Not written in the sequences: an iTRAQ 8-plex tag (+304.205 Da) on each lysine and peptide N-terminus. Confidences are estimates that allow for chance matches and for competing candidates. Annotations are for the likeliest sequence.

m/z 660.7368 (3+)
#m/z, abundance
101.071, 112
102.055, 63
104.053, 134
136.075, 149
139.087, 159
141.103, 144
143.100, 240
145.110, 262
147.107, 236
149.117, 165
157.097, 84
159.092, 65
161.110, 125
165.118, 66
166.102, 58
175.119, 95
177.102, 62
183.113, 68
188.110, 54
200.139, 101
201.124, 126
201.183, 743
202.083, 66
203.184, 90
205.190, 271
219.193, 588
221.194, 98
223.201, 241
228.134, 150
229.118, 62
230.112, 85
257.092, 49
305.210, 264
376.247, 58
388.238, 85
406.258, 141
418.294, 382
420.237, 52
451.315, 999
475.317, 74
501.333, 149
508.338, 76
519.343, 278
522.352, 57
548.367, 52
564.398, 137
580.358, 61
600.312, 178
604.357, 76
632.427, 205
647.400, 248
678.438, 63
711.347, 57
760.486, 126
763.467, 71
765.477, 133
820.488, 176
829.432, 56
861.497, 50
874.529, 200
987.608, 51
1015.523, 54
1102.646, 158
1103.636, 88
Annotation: 101.071 = immonium Q; 305.210 = intact tag; 418.294 = b_1; 451.315 = y_1; 501.333 = b_2-H2O; 519.343 = b_2; 564.398 = y_2; 647.400 = b_3; 678.438 = y_3; 760.486 = b_4; 765.477 = y_4; 874.529 = b_5; 987.608 = b_6; 1102.646 = b_7
First choice: LTQLNIDISNIK, probability 0.99
Mods: only the fixed ones
Theoretical neutral mass: 1979.1876 Da
Error: +0.5 ppm
Taxon: Acanthochromis polyacanthus
Neutral mass: 1979.189 Da
Order not shown by the fragments: none

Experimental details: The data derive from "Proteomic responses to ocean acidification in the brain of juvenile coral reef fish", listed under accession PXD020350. Sample source (organism): Acanthochromis polyacanthus. Sample conditions: material: whole brain; time: juvenile, 5 weeks old; extract: protein, tryptic peptides, SCX fractionated; mixed channels: control and elevated CO2 (short-term, long-term, inter-generational) for sensitive and tolerant parental phenotypes. Peptides were produced with trypsin as the protease. The instrument used was Q Exactive HF.